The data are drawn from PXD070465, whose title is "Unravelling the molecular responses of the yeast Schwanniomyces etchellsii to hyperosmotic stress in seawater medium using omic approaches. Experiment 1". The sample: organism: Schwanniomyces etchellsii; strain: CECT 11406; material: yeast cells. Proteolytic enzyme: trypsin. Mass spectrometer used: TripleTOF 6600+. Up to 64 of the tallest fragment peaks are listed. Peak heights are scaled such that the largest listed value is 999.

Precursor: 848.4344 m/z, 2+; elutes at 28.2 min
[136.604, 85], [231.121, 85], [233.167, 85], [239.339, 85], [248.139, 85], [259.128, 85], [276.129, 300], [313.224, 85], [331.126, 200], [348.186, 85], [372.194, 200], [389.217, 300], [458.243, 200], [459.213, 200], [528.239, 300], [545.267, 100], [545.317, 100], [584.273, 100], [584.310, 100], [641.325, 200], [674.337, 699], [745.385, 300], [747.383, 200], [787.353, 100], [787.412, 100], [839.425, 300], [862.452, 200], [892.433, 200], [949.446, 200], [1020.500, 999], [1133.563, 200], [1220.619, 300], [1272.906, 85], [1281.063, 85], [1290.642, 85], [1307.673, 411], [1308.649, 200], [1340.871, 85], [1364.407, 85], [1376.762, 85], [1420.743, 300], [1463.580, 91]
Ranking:
#1 QFLSSIAGFAPTEEAK, probability 0.99
Precursor error: +1.6 ppm
Explained intensity: 62%
Bonds covered: 9 of 15
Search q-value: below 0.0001
Neutral mass: 1694.854 Da
Order not fixed by the main ion series: Q1-F2, P11-T12, E13-K16
Peak identities:
a2	248.139
b3-NH3	372.194
b3	389.217
b4-H2O	458.243
y4-NH3	459.213
b5-H2O	545.267
y6	674.337
y7	745.385
b8-NH3	787.412
precursor-H2O^2	839.425
y8	892.433
y9	949.446
y10	1020.500
y11	1133.563
b12	1220.619
y13-NH3	1290.642
y13	1307.673
y14	1420.743